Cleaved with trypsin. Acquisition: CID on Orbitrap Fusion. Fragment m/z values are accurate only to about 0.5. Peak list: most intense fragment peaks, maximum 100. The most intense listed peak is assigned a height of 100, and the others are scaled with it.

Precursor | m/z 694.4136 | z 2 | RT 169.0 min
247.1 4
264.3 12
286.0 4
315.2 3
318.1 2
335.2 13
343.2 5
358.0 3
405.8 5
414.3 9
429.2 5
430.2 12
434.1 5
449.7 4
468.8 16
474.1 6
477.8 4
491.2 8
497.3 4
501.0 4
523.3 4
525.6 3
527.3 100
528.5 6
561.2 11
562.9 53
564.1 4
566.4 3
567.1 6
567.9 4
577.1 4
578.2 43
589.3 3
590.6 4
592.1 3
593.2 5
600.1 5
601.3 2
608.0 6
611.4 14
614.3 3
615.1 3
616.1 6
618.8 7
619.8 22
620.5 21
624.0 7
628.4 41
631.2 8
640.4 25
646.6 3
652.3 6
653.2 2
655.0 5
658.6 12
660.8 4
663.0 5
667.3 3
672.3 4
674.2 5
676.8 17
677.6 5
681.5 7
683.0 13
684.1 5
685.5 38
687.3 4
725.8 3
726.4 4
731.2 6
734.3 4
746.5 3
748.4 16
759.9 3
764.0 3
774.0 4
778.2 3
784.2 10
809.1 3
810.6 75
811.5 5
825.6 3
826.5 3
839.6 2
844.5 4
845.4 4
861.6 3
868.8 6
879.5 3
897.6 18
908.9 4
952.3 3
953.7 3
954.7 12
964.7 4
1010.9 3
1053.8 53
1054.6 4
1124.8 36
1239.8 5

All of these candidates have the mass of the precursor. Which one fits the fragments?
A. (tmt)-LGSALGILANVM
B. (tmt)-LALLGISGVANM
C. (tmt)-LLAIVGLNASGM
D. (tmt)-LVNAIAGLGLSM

B, i.e. (tmt)-LALLGISGVANM. Matched b and y ion counts: 4 for A, 16 for B, 6 for C and 4 for D.

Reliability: 99%
Assignments: y2-NH3 247.1, y2 264.3, a1 315.2, y3-NH3 318.1, y3 335.2, b1 343.2, b2 414.3, y5 491.2, b3 527.3, y6-NH3 561.2, y6 578.2, b4 640.4, parent-H2O++ 685.5, y8 748.4, b6 810.6, b6 13C 811.5, y9-NH3 844.5, y9 861.6, b7 897.6, b8 954.7, b9 1053.8, b10 1124.8